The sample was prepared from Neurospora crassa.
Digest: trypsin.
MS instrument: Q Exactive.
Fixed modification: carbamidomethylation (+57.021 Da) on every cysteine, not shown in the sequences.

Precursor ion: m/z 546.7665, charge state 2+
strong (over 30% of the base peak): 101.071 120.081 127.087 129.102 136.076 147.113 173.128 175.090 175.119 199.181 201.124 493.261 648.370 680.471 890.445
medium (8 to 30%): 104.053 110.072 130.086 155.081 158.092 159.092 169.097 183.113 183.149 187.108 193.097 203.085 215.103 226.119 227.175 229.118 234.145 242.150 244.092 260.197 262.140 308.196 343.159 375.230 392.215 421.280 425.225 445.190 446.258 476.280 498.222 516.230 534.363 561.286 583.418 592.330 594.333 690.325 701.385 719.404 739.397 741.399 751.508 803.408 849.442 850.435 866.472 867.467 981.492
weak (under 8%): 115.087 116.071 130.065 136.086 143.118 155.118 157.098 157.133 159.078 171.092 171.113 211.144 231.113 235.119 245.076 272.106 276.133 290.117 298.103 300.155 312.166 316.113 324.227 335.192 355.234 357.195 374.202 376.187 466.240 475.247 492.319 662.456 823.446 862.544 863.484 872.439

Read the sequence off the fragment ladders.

For the precursor at m/z 546.7665 in charge state 2+, the neutral mass is 1091.518 Da.

y-ion ladder, read starting at the C-terminus, from H2O plus a proton (19.018):
y1 147.113: +128.095 = K
y2 262.140: +115.027 = D
y3 375.230: +113.090 = L/I
y4 446.258: +71.028 = A
y5 561.286: +115.028 = D
y6 690.325: +129.039 = E
y7 803.408: +113.083 = L/I
y8 890.445: +87.037 = S
From: last y ion; to: whole peptide (MH+); difference: 202.08 = a gap, perhaps A + M, or T + T

The b series is read from the N-terminus and starts from a proton (1.007):
b2 203.085: +202.078 = a gap, perhaps A + M, or D + S, or T + T
b3 290.117: +87.032 = S

Sequence with mass gaps: {202.078}SLEDALDK. Each L may be isoleucine.

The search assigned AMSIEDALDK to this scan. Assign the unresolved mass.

The gap of 202.078 is AM, calculated 202.078.
Total: 1091.517 Da calculated, 1091.518 Da from the precursor.

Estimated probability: 99%
Annotated peaks: 104.053 is imm(M); 129.102 is y1-H2O+; 130.086 is y1-NH3+; 147.113 is y1+; 175.090 is a2+; 203.085 is b2+; 262.140 is y2+; 272.106 is b3-H2O+; 290.117 is b3+; 375.230 is y3+; 446.258 is y4+; 561.286 is y5+; 690.325 is y6+; 803.408 is y7+; 872.439 is y8-H2O+; 890.445 is y8+